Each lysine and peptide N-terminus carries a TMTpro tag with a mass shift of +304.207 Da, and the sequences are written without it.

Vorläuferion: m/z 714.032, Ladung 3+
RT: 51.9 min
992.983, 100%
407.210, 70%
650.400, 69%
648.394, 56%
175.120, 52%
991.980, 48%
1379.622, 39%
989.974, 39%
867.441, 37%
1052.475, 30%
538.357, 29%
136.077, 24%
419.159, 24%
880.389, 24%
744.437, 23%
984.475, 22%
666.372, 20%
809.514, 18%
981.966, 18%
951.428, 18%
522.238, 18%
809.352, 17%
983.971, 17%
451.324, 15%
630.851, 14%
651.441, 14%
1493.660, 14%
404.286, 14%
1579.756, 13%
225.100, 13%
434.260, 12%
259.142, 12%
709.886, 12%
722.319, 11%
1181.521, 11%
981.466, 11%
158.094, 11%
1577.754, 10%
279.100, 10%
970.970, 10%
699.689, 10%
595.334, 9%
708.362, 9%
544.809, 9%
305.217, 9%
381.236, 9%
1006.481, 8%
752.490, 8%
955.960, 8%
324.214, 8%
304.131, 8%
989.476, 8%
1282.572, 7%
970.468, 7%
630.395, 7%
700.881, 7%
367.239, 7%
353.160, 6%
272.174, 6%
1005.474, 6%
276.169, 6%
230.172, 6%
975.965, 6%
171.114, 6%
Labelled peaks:
| m/z | ion |
|---|---|
| 175.12 | y1 |
| 276.17 | y2 |
| 407.21 | y3 |
| 522.24 | y4 |
| 722.32 | y6 |
| 809.35 | y7 |
| 880.39 | y8 |
| 951.43 | y9 |
| 1052.48 | y10 |
| 1181.52 | y11 |
| 1282.57 | y12 |
| 1379.62 | y13 |
| 1493.66 | y14 |
| 404.29 | b1 |
| 324.21 | b3 2+ |
| 381.24 | b4 2+ |
| 544.81 | b7 2+ |
| 595.33 | b8 2+ |
| 630.85 | b9 2+ |
| 666.37 | b10 2+ |
| 709.89 | b11 2+ |
| 867.44 | b14 2+ |
| 158.09 | y1-NH3 |
| 259.14 | y2-NH3 |
| 630.40 | b3-NH3 |
| 744.44 | b4-NH3 |
| 700.88 | b11-H2O 2+ |
| 708.36 | precursor-NH3 3+ |
| 305.22 | tag ion |
Best hit: VSRNPTETAASAEDMTR [0.99]
PTMs: only the fixed ones; Molecular formula: C80[13C]7H147N25[15N]2O33S; Calculated mass: 2139.0551 Da; Matched intensity: 44%; Cleavages seen: 14 of 16; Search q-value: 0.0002; Observed mass: 2139.074 Da; Order taken from the database: S2-R3, A12-E13

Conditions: The biological material was derived from Mus musculus. Experimental condition: run type: fraction series; material: cerebellum; fraction: 42. Proteins were proteolysed with trypsin. Data were collected with HCD fragmentation on Orbitrap Exploris 480.